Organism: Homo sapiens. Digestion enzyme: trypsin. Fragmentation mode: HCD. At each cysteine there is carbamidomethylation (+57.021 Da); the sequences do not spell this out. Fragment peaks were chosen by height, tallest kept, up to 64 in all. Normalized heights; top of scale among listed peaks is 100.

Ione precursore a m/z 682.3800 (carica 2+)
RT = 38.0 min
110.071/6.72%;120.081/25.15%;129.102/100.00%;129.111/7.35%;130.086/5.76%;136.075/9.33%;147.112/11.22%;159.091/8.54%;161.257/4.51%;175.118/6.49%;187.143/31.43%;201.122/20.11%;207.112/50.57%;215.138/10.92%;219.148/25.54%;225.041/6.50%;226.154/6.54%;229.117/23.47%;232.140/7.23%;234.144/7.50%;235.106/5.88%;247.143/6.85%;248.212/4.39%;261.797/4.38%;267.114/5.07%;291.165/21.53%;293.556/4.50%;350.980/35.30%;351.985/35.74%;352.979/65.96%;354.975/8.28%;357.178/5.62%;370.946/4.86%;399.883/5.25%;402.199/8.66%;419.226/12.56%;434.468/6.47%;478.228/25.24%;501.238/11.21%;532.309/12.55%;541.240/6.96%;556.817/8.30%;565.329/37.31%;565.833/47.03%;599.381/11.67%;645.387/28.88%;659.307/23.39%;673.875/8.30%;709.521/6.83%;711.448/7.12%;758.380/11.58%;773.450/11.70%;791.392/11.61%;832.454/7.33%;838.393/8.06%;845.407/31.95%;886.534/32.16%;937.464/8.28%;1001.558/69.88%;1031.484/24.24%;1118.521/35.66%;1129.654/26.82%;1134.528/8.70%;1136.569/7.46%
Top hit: SFKDLQLLQGSK 0.99
Mass error: -3.9 ppm; Share of listed intensity explained: 48%; From protein: Fanconi anemia group I protein (FANCI, Q9NVI1); Location: 337-348
Peak labels:
110.071/6.72% = ?;120.081/25.15% = F immonium;129.102/100.00% = y1-18;129.111/7.35% = ?;130.086/5.76% = y1-17;136.075/9.33% = ?;147.112/11.22% = y1;159.091/8.54% = ?;161.257/4.51% = ?;175.118/6.49% = ?;187.143/31.43% = ?;201.122/20.11% = ?;207.112/50.57% = a2;215.138/10.92% = ?;219.148/25.54% = ?;225.041/6.50% = ?;226.154/6.54% = ?;229.117/23.47% = ?;232.140/7.23% = ?;234.144/7.50% = y2;235.106/5.88% = b2;247.143/6.85% = ?;248.212/4.39% = ?;261.797/4.38% = ?;267.114/5.07% = ?;291.165/21.53% = y3;293.556/4.50% = ?;350.980/35.30% = ?;351.985/35.74% = ?;352.979/65.96% = ?;354.975/8.28% = ?;357.178/5.62% = int DLQ;370.946/4.86% = ?;399.883/5.25% = ?;402.199/8.66% = y4-17;419.226/12.56% = y4;434.468/6.47% = ?;478.228/25.24% = b4;501.238/11.21% = ?;532.309/12.55% = y5;541.240/6.96% = ?;556.817/8.30% = ?;565.329/37.31% = y10^2+;565.833/47.03% = y10^2+ isotope;599.381/11.67% = ?;645.387/28.88% = y6;659.307/23.39% = ?;673.875/8.30% = ?;709.521/6.83% = ?;711.448/7.12% = ?;758.380/11.58% = ?;773.450/11.70% = y7;791.392/11.61% = ?;832.454/7.33% = b7;838.393/8.06% = ?;845.407/31.95% = ?;886.534/32.16% = y8;937.464/8.28% = ?;1001.558/69.88% = y9;1031.484/24.24% = ?;1118.521/35.66% = ?;1129.654/26.82% = y10;1134.528/8.70% = ?;1136.569/7.46% = ?